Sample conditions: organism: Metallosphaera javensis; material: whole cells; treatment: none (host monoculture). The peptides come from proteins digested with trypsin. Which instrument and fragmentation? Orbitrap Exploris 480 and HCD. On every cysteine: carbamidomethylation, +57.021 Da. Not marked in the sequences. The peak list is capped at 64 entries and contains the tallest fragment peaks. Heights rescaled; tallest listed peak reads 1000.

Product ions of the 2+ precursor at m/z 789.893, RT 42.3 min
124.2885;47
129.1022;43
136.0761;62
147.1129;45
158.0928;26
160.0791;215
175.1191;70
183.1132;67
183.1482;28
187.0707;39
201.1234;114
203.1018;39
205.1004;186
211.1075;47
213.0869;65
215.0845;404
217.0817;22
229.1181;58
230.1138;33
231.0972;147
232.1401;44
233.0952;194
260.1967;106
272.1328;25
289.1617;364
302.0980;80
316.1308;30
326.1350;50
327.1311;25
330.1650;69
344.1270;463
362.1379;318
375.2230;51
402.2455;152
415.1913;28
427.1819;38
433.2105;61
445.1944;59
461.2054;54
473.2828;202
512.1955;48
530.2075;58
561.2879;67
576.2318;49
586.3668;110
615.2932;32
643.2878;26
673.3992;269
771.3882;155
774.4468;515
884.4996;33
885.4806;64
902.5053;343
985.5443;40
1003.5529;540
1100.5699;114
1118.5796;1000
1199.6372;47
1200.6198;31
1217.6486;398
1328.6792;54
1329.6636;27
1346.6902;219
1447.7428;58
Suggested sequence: MTEVDTQTSLAIGGR, firm, 99%
Mods: none; Calculated mass: 1577.7719 Da; Explained intensity: 85%; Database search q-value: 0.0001; Measured neutral mass: 1577.771 Da; Residues the ladder does not order: none
Identified fragments:
124.2885;47 = unassigned
129.1022;43 = unassigned
136.0761;62 = unassigned
147.1129;45 = unassigned
158.0928;26 = y1-NH3
160.0791;215 = unassigned
175.1191;70 = y1
183.1132;67 = internal SL-H2O
183.1482;28 = unassigned
187.0707;39 = unassigned
201.1234;114 = internal SL
203.1018;39 = internal TE-CO
205.1004;186 = a2
211.1075;47 = internal EV-H2O
213.0869;65 = internal TE-H2O
215.0845;404 = b2-H2O
217.0817;22 = internal DT
229.1181;58 = internal EV
230.1138;33 = internal TQ
231.0972;147 = internal TE
232.1401;44 = y2
233.0952;194 = b2
260.1967;106 = unassigned
272.1328;25 = y3-NH3
289.1617;364 = y3
302.0980;80 = unassigned
316.1308;30 = unassigned
326.1350;50 = unassigned
327.1311;25 = unassigned
330.1650;69 = internal TEV
344.1270;463 = b3-H2O
362.1379;318 = b3
375.2230;51 = unassigned
402.2455;152 = y4
415.1913;28 = unassigned
427.1819;38 = unassigned
433.2105;61 = a4
445.1944;59 = internal TEVD
461.2054;54 = b4
473.2828;202 = y5
512.1955;48 = unassigned
530.2075;58 = unassigned
561.2879;67 = unassigned
576.2318;49 = b5
586.3668;110 = y6
615.2932;32 = unassigned
643.2878;26 = unassigned
673.3992;269 = y7
771.3882;155 = unassigned
774.4468;515 = y8
884.4996;33 = y9-H2O
885.4806;64 = y9-NH3
902.5053;343 = y9
985.5443;40 = y10-H2O
1003.5529;540 = y10
1100.5699;114 = y11-H2O
1118.5796;1000 = y11
1199.6372;47 = y12-H2O
1200.6198;31 = y12-NH3
1217.6486;398 = y12
1328.6792;54 = y13-H2O
1329.6636;27 = y13-NH3
1346.6902;219 = y13
1447.7428;58 = y14